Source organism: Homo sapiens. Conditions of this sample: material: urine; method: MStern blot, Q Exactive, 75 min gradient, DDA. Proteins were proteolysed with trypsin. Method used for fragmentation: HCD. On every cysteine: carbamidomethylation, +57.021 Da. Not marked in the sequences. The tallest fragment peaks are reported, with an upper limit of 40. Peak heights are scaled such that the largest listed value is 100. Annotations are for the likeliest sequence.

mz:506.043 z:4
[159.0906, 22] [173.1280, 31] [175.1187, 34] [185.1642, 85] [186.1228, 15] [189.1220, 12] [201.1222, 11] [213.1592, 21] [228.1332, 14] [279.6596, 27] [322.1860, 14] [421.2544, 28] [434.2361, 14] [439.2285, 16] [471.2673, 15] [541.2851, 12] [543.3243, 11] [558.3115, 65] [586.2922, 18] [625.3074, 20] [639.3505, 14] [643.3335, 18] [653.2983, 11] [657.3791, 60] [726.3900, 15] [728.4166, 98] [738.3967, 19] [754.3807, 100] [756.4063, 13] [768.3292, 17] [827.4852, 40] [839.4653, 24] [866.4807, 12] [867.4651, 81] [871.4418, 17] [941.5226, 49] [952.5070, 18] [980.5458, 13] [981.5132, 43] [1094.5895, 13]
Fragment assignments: y1 175.12 | a2 185.16 | b2 213.16 | internal IN 228.13 | y4 2+ 279.66 | y2 322.19 | y3 421.25 | y8 2+ 471.27 | y4-NH3 541.29 | y4 558.31 | y5 657.38 | y6 728.42 | y7 827.49 | y8 941.52
Suggested sequence: VLDAVRGSPAINVAVHVFR via the M+1 peak
Confidence: 90%
Molecular formula: C91H150N28O24; Calculated monoisotopic mass: 2019.1378 Da; Intensity explained: 48%; Residues the ladder does not order: V1-L2, D3-I11